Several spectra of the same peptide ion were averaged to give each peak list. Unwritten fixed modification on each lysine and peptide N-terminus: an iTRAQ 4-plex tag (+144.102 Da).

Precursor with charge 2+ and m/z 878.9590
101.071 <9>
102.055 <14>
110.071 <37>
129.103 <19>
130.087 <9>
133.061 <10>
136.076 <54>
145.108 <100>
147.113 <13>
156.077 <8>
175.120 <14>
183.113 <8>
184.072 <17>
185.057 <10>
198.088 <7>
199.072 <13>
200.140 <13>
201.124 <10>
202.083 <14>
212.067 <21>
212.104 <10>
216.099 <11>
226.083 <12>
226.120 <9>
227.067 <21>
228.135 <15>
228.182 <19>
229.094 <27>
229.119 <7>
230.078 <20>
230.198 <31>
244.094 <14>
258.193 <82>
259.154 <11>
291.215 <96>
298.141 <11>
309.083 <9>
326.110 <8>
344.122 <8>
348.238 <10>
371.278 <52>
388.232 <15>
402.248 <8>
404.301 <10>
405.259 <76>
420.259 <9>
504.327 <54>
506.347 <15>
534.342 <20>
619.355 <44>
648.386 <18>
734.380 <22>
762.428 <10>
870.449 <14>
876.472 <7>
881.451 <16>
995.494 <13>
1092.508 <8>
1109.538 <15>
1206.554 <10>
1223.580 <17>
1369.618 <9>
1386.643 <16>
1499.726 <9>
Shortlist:
#1 IIYNNNFDDVNK - confident
Modified residues: only the fixed ones
From protein: Aminopeptidase P (APP, A0A144A2H0)
Position in protein: 269-280
Organism: Plasmodium falciparum
Residues whose order the peaks leave open: none
Annotated peaks:
  291.215 y1
  405.259 y2
  504.327 y3
  619.355 y4
  734.380 y5
  881.451 y6
  995.494 y7
  1109.538 y8
  1223.580 y9
  1386.643 y10
  1499.726 y11
  258.193 b1
  371.278 b2
  534.342 b3
  648.386 b4
  762.428 b5
  876.472 b6
  388.232 y2-NH3
  1092.508 y8-NH3
  1206.554 y9-NH3
  1369.618 y10-NH3
  230.198 a1
  506.347 a3
  870.449 precursor-NH3 2+
  229.094 internal NN
  136.076 immonium Y
  145.108 whole tag

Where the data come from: Organism: Plasmodium falciparum. Fragmented using HCD.